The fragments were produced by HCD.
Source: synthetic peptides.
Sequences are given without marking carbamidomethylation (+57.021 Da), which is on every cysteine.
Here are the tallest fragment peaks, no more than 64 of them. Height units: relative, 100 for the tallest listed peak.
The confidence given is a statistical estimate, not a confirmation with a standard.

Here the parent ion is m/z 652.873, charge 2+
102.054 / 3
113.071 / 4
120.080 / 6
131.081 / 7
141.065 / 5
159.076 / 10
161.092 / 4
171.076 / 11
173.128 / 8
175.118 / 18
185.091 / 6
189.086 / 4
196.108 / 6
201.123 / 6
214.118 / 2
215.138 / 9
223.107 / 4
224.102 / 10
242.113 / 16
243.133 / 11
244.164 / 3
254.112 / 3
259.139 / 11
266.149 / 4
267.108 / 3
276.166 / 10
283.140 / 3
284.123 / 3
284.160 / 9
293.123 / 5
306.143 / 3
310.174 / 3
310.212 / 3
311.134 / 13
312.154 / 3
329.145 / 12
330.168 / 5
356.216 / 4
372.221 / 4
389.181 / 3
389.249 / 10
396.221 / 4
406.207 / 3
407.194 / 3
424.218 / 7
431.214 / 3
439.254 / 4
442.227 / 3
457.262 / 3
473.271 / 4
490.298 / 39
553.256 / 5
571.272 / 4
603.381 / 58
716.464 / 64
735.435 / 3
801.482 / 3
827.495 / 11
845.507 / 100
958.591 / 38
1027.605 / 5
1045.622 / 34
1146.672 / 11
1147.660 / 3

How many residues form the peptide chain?
Peptide length = 12 residues.

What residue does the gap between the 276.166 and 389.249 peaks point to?
It works out to 113.083, which fits leucine or isoleucine (L/I) (residue mass 113.084).

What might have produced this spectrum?
1) GTTSLEILTLTR | 0.99

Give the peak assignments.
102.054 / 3 [E immonium]
113.071 / 4 [n/a]
120.080 / 6 [n/a]
131.081 / 7 [a2]
141.065 / 5 [b2-H2O]
159.076 / 10 [b2]
161.092 / 4 [TS-CO internal]
171.076 / 11 [TS-H2O internal]
173.128 / 8 [SL-CO internal]
175.118 / 18 [y1]
185.091 / 6 [n/a]
189.086 / 4 [TS internal]
196.108 / 6 [n/a]
201.123 / 6 [SL internal]
214.118 / 2 [n/a]
215.138 / 9 [LT internal]
223.107 / 4 [n/a]
224.102 / 10 [n/a]
242.113 / 16 [b3-H2O]
243.133 / 11 [LE internal]
244.164 / 3 [n/a]
254.112 / 3 [n/a]
259.139 / 11 [y2-NH3]
266.149 / 4 [n/a]
267.108 / 3 [n/a]
276.166 / 10 [y2]
283.140 / 3 [n/a]
284.123 / 3 [n/a]
284.160 / 9 [n/a]
293.123 / 5 [n/a]
306.143 / 3 [n/a]
310.174 / 3 [n/a]
310.212 / 3 [n/a]
311.134 / 13 [n/a]
312.154 / 3 [SLE-H2O internal]
329.145 / 12 [b4-H2O]
330.168 / 5 [SLE internal]
356.216 / 4 [LEI internal]
372.221 / 4 [y3-NH3]
389.181 / 3 [n/a]
389.249 / 10 [y3]
396.221 / 4 [n/a]
406.207 / 3 [n/a]
407.194 / 3 [n/a]
424.218 / 7 [n/a]
431.214 / 3 [TSLE internal]
439.254 / 4 [n/a]
442.227 / 3 [b5-H2O]
457.262 / 3 [EILT internal]
473.271 / 4 [y4-NH3]
490.298 / 39 [y4]
553.256 / 5 [n/a]
571.272 / 4 [b6-H2O]
603.381 / 58 [y5]
716.464 / 64 [y6]
735.435 / 3 [n/a]
801.482 / 3 [n/a]
827.495 / 11 [y7-H2O]
845.507 / 100 [y7]
958.591 / 38 [y8]
1027.605 / 5 [y9-H2O]
1045.622 / 34 [y9]
1146.672 / 11 [y10]
1147.660 / 3 [n/a]

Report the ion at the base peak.
m/z 845.507 is identified as y7, representing the last 7 residues (EILTLTR), charge 1+.

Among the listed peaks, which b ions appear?
b2.

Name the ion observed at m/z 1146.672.
The ion y10 accounts for m/z 1146.672: the last 10 residues (TSLEILTLTR), charge 1+.